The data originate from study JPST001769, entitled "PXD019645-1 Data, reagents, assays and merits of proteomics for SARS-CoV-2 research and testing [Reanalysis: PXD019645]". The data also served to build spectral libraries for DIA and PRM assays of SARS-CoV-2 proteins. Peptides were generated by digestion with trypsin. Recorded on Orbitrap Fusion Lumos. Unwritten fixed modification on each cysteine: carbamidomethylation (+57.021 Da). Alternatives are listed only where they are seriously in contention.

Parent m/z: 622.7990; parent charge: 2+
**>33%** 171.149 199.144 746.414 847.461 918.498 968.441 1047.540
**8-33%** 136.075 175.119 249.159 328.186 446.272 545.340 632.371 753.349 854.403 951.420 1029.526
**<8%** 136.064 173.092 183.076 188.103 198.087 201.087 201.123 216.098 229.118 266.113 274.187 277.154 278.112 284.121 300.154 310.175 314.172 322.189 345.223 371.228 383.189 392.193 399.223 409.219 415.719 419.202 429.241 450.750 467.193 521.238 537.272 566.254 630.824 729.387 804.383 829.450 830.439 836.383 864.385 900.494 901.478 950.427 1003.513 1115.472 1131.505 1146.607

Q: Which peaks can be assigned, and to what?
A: 968.44 = y8+; 136.08 = Imm-Y; 249.16 = a2+; 854.40 = y7+; 951.42 = y8-NH3+; 175.12 = y1+; 753.35 = y6+; 1131.51 = y9+; 277.15 = b2+; 409.22 = y3+; 950.43 = y8-H2O+; 537.27 = y4+; 836.38 = b7+; 322.19 = y2+; 392.19 = y3-NH3+; 566.25 = y9++

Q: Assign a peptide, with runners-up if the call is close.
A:
#1 LYNTESQSFR: 0.99

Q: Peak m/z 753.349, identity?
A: For m/z 753.349, the assignment is y6+: the last 6 residues (ESQSFR), charge 1+.

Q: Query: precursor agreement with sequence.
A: The error is +0.1 ppm relative to the theoretical m/z of 622.7989.

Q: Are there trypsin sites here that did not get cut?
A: No missed sites.